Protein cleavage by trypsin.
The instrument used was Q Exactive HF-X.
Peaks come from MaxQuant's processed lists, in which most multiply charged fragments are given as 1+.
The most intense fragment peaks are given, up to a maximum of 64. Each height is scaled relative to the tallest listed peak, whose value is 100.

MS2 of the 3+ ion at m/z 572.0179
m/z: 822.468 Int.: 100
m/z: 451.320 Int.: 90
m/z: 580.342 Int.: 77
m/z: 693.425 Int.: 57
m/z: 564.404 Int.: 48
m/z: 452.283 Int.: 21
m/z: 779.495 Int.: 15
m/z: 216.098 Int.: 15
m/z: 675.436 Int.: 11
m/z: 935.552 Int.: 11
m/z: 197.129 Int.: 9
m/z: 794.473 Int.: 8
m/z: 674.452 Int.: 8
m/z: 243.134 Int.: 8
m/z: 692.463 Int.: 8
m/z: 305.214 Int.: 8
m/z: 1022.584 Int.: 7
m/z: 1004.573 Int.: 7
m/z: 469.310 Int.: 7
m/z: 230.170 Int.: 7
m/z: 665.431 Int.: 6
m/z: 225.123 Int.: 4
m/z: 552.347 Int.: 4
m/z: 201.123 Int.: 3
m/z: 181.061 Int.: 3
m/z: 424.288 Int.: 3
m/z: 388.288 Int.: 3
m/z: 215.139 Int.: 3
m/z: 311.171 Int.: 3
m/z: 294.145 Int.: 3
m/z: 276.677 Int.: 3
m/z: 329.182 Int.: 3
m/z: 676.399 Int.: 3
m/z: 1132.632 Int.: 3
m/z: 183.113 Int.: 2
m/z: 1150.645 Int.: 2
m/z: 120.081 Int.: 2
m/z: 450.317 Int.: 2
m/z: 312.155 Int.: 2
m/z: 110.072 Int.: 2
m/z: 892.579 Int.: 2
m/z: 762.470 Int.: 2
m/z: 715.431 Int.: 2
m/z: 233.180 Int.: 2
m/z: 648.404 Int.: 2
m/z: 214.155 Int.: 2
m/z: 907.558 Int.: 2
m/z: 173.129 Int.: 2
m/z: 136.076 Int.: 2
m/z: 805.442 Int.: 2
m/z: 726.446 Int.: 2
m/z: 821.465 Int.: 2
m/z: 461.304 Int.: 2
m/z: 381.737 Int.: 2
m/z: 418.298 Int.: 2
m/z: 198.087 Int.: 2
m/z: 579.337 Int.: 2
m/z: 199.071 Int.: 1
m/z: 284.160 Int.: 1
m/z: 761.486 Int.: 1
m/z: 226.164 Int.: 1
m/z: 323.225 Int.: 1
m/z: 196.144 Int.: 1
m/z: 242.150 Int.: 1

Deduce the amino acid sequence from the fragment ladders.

The neutral mass is 1713.032 Da for the 3+ precursor at m/z 572.0179.

y ladder as read from the C-terminus, with water plus a proton (19.018) as the base:
y1 451.320: +432.302 = K(+304.21)
y2 564.404: +113.084 = L/I
y3 692.463: +128.059 = Q
y4 779.495: +87.032 = S
y5 892.579: +113.084 = L/I
Delta (MH+ - last y): 821.46 = a gap (residues unknown)

Reading the b ions from the N-terminus, with a proton (1.007) as the start:
b1 452.283: +451.276 = F with the terminal +304.21
b2 580.342: +128.059 = Q
b3 693.425: +113.083 = L/I
b4 822.468: +129.043 = E
b5 935.552: +113.084 = L/I
b6 1022.584: +87.032 = S
b7 1150.645: +128.061 = Q
Last b ion to MH+ minus water: 545.38 = perhaps K(+304.21) + L/I (order unknown)

The peptide assignment is (+304.21)-FQLELSQIK(+304.21), for which the calculated mass is 1713.032 Da. The masses do not tell L from I, so that choice is not read from the ladders.

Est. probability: 99%
Ions assigned:
451.320  y1 +K(+304.21)
226.164  y1^2+
564.404  y2 +I
692.463  y3 +Q
779.495  y4 +S
892.579  y5 +L
452.283  b1 +(+304.21)-F
580.342  b2 +Q
693.425  b3 +L
822.468  b4 +E
935.552  b5 +L
1022.584  b6 +S
1150.645  b7 +Q
674.452  y3-H2O
675.436  y3-NH3
761.486  y4-H2O
762.470  y4-NH3
381.737  y4-NH3^2+
676.399  b3-NH3
805.442  b4-NH3
1004.573  b6-H2O
1132.632  b7-H2O
424.288  a1
552.347  a2
665.431  a3
794.473  a4
907.558  a5
173.129  int(LS-CO)
183.113  int(LS-H2O)
198.087  int(SQ-H2O)
201.123  int(LS)
214.155  int(QL-CO)
215.139  int(LE-CO)
216.098  int(SQ)
225.123  int(LE-H2O)
242.150  int(QL)
243.134  int(LE)
311.171  int(LSQ-H2O)
329.182  int(LSQ)
120.081  immonium F
305.214  intact tag